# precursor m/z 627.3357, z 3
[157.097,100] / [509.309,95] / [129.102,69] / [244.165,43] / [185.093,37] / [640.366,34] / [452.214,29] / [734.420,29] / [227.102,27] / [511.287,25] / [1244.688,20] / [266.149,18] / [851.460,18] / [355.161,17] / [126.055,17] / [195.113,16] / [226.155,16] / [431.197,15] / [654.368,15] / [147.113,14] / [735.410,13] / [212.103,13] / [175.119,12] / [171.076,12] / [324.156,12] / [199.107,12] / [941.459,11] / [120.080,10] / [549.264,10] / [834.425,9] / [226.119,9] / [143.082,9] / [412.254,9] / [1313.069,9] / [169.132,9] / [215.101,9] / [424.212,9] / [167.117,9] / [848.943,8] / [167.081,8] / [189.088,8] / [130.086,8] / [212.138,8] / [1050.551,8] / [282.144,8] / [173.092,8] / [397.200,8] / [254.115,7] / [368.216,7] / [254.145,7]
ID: SPPPEQPPTSKPQPPAPK, probability 0.90
Modified residues: none
Molecular formula: C85H134N22O26
Precursor error: +0.7 ppm
Explained intensity: 71%
Backbone bonds with an ion: 8 of 17
Assigned peaks:
129.102 → y1-H2O
130.086 → y1-NH3
147.113 → y1
157.097 → a2
167.081 → b2-H2O
167.117 → internal-PP-CO
171.076 → internal-TS-H2O
185.093 → b2
189.088 → internal-TS
195.113 → internal-PP
199.107 → internal-PT
226.119 → internal-QP
226.155 → y2-H2O
227.102 → internal-PE
244.165 → y2
254.145 → a3
266.149 → internal-PPA
282.144 → b3
324.156 → internal-PPE
355.161 → internal-PEQ
412.254 → y4
452.214 → internal-PPEQ
509.309 → y5
511.287 → internal-PPTSK
549.264 → internal-PPPEQ
734.420 → y7
1244.688 → y12

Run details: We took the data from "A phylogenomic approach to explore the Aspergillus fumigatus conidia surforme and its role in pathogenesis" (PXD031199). The digesting enzyme was trypsin. The measurements were made on Q Exactive HF.